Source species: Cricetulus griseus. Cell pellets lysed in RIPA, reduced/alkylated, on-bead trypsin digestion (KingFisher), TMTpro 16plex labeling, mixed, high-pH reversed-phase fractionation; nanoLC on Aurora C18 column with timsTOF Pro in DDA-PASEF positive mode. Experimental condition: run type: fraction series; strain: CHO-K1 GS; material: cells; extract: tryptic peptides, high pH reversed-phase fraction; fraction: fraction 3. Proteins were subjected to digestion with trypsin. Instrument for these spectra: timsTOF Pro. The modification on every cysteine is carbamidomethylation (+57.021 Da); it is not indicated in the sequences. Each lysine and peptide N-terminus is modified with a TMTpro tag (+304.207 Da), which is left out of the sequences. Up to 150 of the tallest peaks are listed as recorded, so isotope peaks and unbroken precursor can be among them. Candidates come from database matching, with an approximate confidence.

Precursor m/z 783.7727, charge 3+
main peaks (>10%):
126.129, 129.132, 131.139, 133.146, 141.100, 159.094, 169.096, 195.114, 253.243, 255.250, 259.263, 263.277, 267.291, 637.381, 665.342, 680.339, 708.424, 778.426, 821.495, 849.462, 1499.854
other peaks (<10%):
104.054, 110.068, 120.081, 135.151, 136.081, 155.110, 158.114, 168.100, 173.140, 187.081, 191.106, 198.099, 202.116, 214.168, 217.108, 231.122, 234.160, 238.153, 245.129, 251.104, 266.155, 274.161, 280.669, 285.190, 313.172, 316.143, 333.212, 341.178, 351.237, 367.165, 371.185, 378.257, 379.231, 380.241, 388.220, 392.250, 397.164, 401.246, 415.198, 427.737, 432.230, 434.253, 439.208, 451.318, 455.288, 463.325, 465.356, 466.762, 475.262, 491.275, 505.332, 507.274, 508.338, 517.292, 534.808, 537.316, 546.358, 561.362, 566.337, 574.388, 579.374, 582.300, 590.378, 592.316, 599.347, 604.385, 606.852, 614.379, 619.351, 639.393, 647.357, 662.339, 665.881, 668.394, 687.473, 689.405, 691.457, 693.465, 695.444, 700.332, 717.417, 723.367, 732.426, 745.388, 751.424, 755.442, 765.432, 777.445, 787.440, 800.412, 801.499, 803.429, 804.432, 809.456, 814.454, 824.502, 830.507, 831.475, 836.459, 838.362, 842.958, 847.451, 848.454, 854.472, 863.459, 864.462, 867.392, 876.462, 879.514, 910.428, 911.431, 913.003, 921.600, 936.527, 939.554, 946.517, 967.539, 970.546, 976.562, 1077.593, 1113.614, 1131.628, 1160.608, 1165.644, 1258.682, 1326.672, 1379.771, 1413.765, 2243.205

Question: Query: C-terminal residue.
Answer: K (lysine).

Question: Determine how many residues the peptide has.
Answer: The peptide has 17 residues.

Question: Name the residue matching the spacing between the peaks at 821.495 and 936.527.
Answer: Delta = 115.032; match: aspartate (D) (residue mass 115.027).

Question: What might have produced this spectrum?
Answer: SDTGLAPPALWDLAADK
Estimated confidence: high

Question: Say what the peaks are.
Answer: b6 849.462, reporter 133.146, reporter 129.132, reporter 131.139, reporter 126.129, y3 637.381, Imm-W 159.094, b5 778.426, b4 665.342, y4 708.424, PPALWD internal 680.339, y5 821.495, y2 566.337, y1 451.318, y6 936.527, b2 507.274, LAPP internal 379.231, y12-H2O^2 777.445, reporter 135.151, b11 1413.765, b7 946.517, b1 392.250, LWD internal 415.198, y15-H2O^2 913.003

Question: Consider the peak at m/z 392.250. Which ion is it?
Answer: m/z 392.250, ion b1, the first residue (S), charge 1+.